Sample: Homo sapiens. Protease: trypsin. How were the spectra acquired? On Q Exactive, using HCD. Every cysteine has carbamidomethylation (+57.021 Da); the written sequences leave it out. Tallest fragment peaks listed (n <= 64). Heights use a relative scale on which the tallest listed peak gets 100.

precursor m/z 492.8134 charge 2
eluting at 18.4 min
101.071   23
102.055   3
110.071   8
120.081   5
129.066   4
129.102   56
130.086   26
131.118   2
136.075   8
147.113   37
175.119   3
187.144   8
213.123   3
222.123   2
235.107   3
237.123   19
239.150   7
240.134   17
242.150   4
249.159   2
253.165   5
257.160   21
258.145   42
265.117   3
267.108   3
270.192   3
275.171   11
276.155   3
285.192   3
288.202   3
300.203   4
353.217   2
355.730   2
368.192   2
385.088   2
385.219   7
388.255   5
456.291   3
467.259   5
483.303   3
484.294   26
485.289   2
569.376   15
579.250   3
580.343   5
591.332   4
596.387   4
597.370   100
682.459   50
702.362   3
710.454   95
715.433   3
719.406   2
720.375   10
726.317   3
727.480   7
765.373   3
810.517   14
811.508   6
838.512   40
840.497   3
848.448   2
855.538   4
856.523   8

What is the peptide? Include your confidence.
IRDVLIQK
Probability: 99%

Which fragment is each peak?
147.113: y1 | 275.171: y2 | 388.255: y3 | 715.433: y6 | 270.192: b2 | 385.219: b3 | 597.370: b5 | 710.454: b6 | 355.730: b6^2+ | 838.512: b7 | 129.102: y1-H2O | 130.086: y1-NH3 | 257.160: y2-H2O | 258.145: y2-NH3 | 253.165: b2-NH3 | 368.192: b3-NH3 | 467.259: b4-NH3 | 580.343: b5-NH3 | 569.376: a5 | 682.459: a6 | 810.517: a7 | 242.150: internal IQ | 101.071: immonium Q

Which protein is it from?
Protein IMPACT (IMPACT, Q9P2X3), residues 109 to 116.

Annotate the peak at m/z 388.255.
The peak at m/z 388.255 belongs to y3, i.e. the last 3 residues (IQK), charge 1+.

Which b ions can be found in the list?
b2, b3, b5, b6 and b7.